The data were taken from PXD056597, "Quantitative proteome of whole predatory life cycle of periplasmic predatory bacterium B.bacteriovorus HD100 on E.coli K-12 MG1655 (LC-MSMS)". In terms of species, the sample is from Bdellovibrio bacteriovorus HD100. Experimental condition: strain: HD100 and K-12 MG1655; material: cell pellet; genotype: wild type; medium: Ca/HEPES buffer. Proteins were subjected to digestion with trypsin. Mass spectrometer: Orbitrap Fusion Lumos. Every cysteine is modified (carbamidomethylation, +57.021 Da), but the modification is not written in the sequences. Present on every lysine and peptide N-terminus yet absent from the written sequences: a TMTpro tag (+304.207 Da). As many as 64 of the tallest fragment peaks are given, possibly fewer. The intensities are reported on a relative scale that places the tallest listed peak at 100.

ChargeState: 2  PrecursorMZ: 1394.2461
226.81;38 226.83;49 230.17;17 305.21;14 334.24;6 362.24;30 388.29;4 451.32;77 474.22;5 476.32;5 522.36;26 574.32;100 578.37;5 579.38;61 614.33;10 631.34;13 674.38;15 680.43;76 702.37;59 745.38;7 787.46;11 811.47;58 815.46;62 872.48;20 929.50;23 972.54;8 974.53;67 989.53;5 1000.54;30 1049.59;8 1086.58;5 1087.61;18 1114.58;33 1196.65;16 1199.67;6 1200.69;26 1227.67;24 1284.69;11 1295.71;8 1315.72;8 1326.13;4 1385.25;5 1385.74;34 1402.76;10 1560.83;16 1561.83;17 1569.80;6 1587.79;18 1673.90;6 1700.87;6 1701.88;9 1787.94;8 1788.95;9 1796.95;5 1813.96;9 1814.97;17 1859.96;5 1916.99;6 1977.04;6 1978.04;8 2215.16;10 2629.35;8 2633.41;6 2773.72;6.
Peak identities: whole tag at 305.21, a1 at 334.24, b1 at 362.24, y1 at 451.32, y2 at 522.36, b3 at 574.32, y3 at 579.38, b4 at 631.34, a5 at 674.38, y4 at 680.43, b5 at 702.37, a6 at 787.46, y5 at 811.47, b6 at 815.46, b7 at 872.48, b8 at 929.50, a9 at 972.54, y6 at 974.53, b9 at 1000.54, a10 at 1086.58, y7 at 1087.61, b10 at 1114.58, a11 at 1199.67, y8 at 1200.69, b11 at 1227.67, b12 at 1284.69, y9 at 1315.72, precursor-H2O²⁺ at 1385.25, b13 at 1385.74, y10 at 1402.76, y12 at 1560.83, y12 isotope at 1561.83, b15 at 1587.79, y13 at 1673.90, b16 at 1700.87, b16 isotope at 1701.88, y14 at 1787.94, y14 isotope at 1788.95, b17 at 1813.96, b17 isotope at 1814.97, b18 at 1977.04, b18 isotope at 1978.04
Top candidate: GPDGALGGANLGTSDLLYMTGAK (0.99)
Modifications: only the fixed ones
Calculated monoisotopic mass: 2786.4770 Da
Precursor error: +0.2 ppm
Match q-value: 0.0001
Source protein: Porin (Bd0459, Q6MQK7)
Protein positions: 134-156
Neutral mass: 2786.478 Da